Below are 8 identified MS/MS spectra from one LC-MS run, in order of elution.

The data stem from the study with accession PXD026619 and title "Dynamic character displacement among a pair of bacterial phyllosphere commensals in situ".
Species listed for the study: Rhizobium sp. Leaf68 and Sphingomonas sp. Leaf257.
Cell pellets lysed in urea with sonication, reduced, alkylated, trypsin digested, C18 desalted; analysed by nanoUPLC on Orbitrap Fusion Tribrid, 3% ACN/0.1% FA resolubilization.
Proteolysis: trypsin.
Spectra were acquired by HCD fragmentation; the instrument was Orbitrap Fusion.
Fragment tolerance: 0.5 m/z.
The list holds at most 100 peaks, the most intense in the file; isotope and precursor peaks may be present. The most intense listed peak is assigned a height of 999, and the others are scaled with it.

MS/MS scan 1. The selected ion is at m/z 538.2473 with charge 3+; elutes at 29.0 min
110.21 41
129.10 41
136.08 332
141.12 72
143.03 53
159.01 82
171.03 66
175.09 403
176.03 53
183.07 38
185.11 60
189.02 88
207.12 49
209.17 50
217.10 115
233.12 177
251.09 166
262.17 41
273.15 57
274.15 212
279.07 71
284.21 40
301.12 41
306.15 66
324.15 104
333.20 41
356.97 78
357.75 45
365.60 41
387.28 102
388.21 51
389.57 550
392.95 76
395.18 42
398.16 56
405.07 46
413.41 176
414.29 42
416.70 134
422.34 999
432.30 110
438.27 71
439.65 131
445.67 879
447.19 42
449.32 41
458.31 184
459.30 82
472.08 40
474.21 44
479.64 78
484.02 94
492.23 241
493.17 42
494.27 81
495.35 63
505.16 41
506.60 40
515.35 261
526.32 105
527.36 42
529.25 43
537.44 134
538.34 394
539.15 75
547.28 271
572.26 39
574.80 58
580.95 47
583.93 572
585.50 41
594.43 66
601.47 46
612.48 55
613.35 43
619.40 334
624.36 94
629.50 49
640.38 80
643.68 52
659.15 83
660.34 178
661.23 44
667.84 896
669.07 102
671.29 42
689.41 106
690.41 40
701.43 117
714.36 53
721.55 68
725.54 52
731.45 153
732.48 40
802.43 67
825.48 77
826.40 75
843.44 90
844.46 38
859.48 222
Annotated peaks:
110.21,Imm-H
136.08,Imm-Y
159.01,Imm-W
175.09,y1
251.09,a2
279.07,b2
389.57,y9^3
413.41,y10^3 or y6-H2O^2
422.34,y6^2
445.67,y11^3
447.19,b4
484.02,y12^3
515.35,y8^2
583.93,y9^2
619.40,y10^2
667.84,y11^2
843.44,y6
844.46,y6 13C
Rank 1: YDPAHADWPNRDR, probability 99%
Theoretical neutral mass: 1611.7179 Da
Share of listed intensity explained: 47%
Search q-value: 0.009
Order not shown by the fragments: A6-D7, W8-D12

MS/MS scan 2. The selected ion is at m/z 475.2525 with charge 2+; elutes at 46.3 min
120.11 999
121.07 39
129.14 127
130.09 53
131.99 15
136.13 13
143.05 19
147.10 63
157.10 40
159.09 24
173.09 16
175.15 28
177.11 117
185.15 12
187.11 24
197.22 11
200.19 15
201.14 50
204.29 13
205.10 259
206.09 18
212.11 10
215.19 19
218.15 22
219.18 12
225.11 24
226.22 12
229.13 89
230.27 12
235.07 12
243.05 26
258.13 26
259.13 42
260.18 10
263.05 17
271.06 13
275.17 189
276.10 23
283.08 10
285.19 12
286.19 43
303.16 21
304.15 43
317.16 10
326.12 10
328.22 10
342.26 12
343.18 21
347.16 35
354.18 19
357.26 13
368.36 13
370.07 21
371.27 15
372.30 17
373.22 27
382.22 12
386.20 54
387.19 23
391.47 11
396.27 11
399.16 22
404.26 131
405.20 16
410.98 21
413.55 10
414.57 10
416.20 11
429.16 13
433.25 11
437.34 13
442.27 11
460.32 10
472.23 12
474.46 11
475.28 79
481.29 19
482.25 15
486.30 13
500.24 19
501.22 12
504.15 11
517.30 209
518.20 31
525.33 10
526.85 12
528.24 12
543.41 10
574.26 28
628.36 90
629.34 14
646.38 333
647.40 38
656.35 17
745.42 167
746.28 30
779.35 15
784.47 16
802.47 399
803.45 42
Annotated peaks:
129.14,y1-H2O
147.10,y1
177.11,a2
187.11,b2-H2O
201.14,y2-NH3
205.10,b2
218.15,y2
258.13,y3-NH3
259.13,y5^2
275.17,y3
286.19,b3-H2O
304.15,b3
373.22,y7^2
386.20,y4-H2O
404.26,y4
405.20,y4 13C
517.30,y5
518.20,y5 13C
628.36,y6-H2O
646.38,y6
745.42,y7
746.28,y7 13C
802.47,y8
Rank 1: FGVEIEGAK, probability 99%
Theoretical neutral mass: 948.4916 Da
Share of listed intensity explained: 51%
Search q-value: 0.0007
Order not shown by the fragments: none

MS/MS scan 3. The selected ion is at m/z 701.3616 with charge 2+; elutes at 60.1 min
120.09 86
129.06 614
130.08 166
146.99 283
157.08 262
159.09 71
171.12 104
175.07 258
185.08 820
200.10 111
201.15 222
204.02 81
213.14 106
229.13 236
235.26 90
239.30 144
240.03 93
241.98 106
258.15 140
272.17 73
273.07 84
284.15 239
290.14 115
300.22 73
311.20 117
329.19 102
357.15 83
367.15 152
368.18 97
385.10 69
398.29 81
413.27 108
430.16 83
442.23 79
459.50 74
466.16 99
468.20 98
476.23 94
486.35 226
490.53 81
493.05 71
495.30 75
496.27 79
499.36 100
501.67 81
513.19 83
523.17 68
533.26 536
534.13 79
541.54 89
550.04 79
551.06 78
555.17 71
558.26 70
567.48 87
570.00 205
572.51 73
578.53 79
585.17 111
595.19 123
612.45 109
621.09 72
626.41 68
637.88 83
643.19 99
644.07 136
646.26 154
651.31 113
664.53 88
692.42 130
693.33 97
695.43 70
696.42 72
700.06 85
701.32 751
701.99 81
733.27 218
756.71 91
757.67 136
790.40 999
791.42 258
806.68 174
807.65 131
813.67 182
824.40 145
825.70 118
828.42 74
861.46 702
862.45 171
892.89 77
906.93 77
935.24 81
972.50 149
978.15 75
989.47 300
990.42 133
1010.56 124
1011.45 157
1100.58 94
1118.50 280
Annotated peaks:
157.08,a2 or y1-H2O
159.09,Imm-W
175.07,y1
185.08,b2
272.17,y2-H2O
273.07,y2-NH3
284.15,b3
290.14,y2
367.15,y6^2
413.27,b4
476.23,y3
495.30,y9^2
513.19,a5
523.17,b5-H2O
533.26,y4
534.13,y4 13C
612.45,b6
646.26,y5
651.31,b7-H2O
692.42,p-H2O^2
733.27,y6
790.40,y7
791.42,y7 13C
861.46,y8
862.45,y8 13C
989.47,y9
990.42,y9 13C
1118.50,y10
Rank 1: LAVEQAGSIGWDR, probability 99%
Theoretical neutral mass: 1400.7048 Da
Share of listed intensity explained: 43%
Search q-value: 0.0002
Order not shown by the fragments: L1-A2

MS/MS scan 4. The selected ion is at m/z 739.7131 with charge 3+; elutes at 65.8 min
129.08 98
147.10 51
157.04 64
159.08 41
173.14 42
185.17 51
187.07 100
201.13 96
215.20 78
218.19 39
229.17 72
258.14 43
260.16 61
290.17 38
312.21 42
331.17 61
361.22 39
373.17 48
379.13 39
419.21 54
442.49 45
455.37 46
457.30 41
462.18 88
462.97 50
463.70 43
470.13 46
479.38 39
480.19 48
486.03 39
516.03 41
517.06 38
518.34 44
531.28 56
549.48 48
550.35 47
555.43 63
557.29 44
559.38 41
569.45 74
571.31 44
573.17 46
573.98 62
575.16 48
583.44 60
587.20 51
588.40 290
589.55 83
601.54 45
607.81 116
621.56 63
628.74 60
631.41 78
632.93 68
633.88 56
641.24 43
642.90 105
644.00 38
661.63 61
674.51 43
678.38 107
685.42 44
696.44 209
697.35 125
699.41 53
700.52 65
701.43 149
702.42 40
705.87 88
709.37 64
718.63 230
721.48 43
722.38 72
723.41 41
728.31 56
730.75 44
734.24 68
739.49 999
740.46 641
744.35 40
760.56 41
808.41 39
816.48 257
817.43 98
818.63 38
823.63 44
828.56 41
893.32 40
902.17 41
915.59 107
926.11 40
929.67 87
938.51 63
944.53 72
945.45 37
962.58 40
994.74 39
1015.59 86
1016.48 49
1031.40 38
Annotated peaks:
129.08,y1-H2O
147.10,y1
201.13,a2
218.19,y2
229.17,b2
531.28,y5
588.40,y6
589.55,y6 13C
601.54,b11^2
642.90,b12-H2O^2
701.43,y7
702.42,y7 13C
816.48,y8
817.43,y8 13C
915.59,y9
944.53,b8
945.45,b8 13C
1015.59,b9
1016.48,b9 13C
Rank 1: IDELRDTTAEGTVDIGAEIAK, probability 99%
Theoretical neutral mass: 2216.1172 Da
Share of listed intensity explained: 23%
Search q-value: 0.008
Source protein: Acetyl-coenzyme A carboxylase carboxyl transferase subunit alpha (accA, A0ABU5LLX7)
Order not shown by the fragments: I1-D2, E3-T8, E10-G11, A17-I19

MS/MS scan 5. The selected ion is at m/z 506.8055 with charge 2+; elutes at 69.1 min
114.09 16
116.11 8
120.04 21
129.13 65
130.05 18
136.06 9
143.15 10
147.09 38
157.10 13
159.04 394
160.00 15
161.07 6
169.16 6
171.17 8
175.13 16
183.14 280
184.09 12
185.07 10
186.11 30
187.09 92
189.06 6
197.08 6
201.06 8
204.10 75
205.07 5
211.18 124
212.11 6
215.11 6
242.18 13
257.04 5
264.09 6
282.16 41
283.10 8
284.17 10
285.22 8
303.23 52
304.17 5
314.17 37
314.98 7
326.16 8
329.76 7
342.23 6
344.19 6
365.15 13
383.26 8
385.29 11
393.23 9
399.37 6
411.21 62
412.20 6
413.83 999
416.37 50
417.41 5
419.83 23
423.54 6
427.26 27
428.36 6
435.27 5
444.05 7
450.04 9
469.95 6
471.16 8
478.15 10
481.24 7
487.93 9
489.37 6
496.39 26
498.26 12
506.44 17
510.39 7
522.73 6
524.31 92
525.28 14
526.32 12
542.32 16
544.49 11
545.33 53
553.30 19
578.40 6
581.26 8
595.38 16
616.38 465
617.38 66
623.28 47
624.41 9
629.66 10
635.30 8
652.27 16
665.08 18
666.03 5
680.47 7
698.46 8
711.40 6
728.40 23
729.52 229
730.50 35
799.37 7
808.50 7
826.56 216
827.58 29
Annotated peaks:
129.13,y1-H2O
147.09,y1
159.04,a2
186.11,y2-H2O
187.09,b2
204.10,y2
303.23,y3
413.83,y8^2
416.37,y4
417.41,y4 13C
545.33,y5
616.38,y6
617.38,y6 13C
729.52,y7
730.50,y7 13C
826.56,y8
827.58,y8 13C
Rank 1: SVPLAELVGK, probability 99%
Theoretical neutral mass: 1011.5964 Da
Share of listed intensity explained: 67%
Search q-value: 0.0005
Source protein: Xanthine dehydrogenase family protein molybdopterin-binding subunit (N4G62_02770, A0ABU5LM02)
Order not shown by the fragments: S1-V2

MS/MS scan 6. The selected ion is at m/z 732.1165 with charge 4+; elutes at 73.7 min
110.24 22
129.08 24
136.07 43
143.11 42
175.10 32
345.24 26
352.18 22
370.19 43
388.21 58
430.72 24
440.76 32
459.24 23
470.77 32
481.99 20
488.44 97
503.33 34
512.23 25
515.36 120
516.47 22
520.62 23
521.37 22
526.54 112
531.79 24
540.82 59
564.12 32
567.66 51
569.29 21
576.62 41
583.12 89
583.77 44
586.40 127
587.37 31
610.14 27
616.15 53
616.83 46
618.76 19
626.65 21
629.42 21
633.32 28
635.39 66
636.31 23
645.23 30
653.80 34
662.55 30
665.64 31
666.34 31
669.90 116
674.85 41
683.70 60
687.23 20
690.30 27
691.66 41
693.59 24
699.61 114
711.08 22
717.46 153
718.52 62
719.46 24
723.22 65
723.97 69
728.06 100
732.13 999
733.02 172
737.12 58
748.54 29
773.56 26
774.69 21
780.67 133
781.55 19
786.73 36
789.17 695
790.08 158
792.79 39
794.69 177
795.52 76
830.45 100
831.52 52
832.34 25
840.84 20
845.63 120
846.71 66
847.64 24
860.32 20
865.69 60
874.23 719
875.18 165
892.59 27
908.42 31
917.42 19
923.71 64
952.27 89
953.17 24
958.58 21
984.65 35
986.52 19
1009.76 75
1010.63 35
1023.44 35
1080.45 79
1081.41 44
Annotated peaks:
175.10,y1
345.24,y3
370.19,b3-H2O
388.21,b3
488.44,y13^3
515.36,y5
516.47,y5 13C
526.54,y14^3
540.82,b9^2
583.12,y16^3
586.40,y6
587.37,y6 13C
635.39,y18^3
666.34,b5
683.70,y12^2
699.61,b18^3
717.46,y7
718.52,y7 13C
737.12,b19^3
789.17,y14^2
830.45,y8
831.52,y8 13C
845.63,y15^2
874.23,y16^2
908.42,b7
923.71,y17^2
952.27,y18^2
958.58,y9
1009.76,y19^2
1023.44,b8
1080.45,b9
1081.41,b9 13C
Rank 1: YSHYDELDGVGINPNRHQLMAGLGLR, probability 99%
Theoretical neutral mass: 2924.4352 Da
Share of listed intensity explained: 47%
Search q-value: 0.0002
Source protein: Outer membrane beta-barrel protein (N4G62_04105, A0ABU5LMQ3)
Order not shown by the fragments: Y1-H3, Y4-D5, E6-L7, N15-H17, G22-L23, G24-L25

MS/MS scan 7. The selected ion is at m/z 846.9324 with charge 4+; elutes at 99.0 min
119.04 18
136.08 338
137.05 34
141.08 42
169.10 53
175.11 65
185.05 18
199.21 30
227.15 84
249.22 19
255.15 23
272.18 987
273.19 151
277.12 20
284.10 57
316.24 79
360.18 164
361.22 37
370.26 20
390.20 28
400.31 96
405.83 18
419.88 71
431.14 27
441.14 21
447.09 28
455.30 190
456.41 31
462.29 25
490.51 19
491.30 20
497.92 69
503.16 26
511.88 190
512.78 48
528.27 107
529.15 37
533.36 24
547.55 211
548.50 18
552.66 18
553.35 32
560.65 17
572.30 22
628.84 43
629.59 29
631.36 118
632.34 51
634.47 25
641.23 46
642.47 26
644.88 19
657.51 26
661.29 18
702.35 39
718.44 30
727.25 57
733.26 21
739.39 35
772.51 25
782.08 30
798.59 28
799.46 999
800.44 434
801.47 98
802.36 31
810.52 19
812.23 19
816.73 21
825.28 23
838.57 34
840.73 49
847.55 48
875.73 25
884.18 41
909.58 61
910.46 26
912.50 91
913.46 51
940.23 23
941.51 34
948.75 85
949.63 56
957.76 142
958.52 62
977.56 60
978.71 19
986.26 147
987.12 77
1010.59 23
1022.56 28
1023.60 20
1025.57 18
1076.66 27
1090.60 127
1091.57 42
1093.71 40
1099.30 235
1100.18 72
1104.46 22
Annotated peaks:
136.08,Imm-Y
175.11,y1
272.18,y2
400.31,y7^2
455.30,b8^2
511.88,b9^2
547.55,b10^2
631.36,y5
632.34,y5 13C
702.35,y6
739.39,b6
799.46,y7
800.44,y7 13C
838.57,b7
909.58,b8
910.46,b8 13C
912.50,y8
913.46,y8 13C
948.75,b17-H2O^2
957.76,b17^2
986.26,y17^2 or b18^2
1022.56,b9
1023.60,b9 13C
1093.71,b10
1099.30,b20^2
Rank 1: QRVPEEVALAYGTQHSFGPEYIIPAPFDPR, probability 99%
Theoretical neutral mass: 3383.6939 Da
Share of listed intensity explained: 61%
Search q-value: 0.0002
Order not shown by the fragments: Q1-E6, Y11-F17, G18-E20, Y21-I22, P26-D28

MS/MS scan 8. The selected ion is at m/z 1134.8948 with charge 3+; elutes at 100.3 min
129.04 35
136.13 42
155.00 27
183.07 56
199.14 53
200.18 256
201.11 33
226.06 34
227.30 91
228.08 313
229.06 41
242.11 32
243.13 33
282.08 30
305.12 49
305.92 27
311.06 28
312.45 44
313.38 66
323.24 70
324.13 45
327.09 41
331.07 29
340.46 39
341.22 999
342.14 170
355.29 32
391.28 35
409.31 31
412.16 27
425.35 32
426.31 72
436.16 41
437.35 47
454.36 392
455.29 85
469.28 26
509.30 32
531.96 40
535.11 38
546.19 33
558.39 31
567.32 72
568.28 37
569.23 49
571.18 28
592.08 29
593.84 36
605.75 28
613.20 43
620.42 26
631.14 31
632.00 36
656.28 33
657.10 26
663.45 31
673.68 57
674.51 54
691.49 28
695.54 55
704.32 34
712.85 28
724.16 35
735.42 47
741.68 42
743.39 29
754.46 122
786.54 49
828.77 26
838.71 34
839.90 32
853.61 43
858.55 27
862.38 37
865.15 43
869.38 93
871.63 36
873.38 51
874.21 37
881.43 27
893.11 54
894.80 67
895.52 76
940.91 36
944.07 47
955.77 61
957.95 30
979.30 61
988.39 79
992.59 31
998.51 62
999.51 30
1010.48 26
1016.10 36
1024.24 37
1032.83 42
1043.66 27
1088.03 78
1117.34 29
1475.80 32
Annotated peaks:
136.13,Imm-Y
200.18,a2 or y2-H2O
228.08,b2
305.12,y3
323.24,b3-H2O
341.22,b3
454.36,b4
455.29,b4 13C
567.32,b5
569.23,y5
695.54,b6
754.46,y7
869.38,y8
998.51,y9
999.51,y9 13C
Rank 1: NLLILQGFSQDGAAWNGGTIYNAEDGKTYSAK, probability 90%
Theoretical neutral mass: 3401.6528 Da
Share of listed intensity explained: 43%
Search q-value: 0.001
Source protein: DUF2147 domain-containing protein (N4G62_05455, A0ABU5LNG0)
Order not shown by the fragments: N1-L2, G7-A23, G26-K27, T28-Y29, S30-K32